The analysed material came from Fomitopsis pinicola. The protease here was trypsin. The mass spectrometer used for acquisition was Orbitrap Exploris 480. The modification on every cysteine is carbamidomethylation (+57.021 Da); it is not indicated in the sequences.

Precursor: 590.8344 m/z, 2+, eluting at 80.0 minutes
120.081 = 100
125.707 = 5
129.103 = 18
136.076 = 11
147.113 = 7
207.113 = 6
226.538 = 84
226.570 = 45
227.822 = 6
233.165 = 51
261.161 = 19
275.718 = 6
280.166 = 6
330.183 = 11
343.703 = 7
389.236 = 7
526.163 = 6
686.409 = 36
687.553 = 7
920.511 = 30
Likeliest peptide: FLSFPTVLEK
Conf.: probable
Mods: none
Molecular formula: C58H89N11O15
Calculated monoisotopic mass: 1179.6540 Da
Precursor mass error: +0.2 ppm
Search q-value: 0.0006
Measured neutral mass: 1179.654 Da
Peak annotations:
ion	m/z
y1	147.113
y3	389.236
y6	686.409
y8	920.511
b2	261.161
y1-H2O	129.103
b3-H2O	330.183
a2	233.165
immonium F	120.081